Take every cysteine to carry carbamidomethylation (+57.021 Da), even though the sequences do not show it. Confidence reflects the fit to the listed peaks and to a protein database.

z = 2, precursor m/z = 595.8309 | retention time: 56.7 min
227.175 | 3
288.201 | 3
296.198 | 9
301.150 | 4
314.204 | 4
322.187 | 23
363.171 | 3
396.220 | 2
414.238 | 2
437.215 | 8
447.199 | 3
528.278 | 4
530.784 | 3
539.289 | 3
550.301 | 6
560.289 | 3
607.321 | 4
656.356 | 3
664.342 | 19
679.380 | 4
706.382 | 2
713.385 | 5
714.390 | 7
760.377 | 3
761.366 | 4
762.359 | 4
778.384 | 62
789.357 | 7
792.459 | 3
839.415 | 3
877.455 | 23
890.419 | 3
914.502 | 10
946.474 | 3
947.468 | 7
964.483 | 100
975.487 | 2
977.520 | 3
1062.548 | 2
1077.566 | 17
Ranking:
1. ILSVNNIDFR	99%
Chemical formula: C53H87N15O16; Monoisotopic mass: 1189.6455 Da; Error: +1.4 ppm; Bond coverage: 8 of 9; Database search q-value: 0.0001; Neutral mass: 1189.647 Da
Annotated peaks: 964.483 = y8, 778.384 = y6, 322.187 = y2, 877.455 = y7, 664.342 = y5, 1077.566 = y9, 296.198 = b3-H2O, 437.215 = y3, 947.468 = y8-NH3, 550.301 = y4, 301.150 = internal SVN, 314.204 = b3, 761.366 = y6-NH3, 539.289 = y9++, 946.474 = y8-H2O, 227.175 = b2, 760.377 = y6-H2O, 414.238 = internal LSVN

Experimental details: Species of origin: Adineta vaga. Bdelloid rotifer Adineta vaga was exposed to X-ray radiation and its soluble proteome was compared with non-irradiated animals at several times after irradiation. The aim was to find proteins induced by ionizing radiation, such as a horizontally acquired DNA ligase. Recorded for this sample: material: whole animal soluble protein extract. Digestion was done with trypsin. The instrument was timsTOF Pro.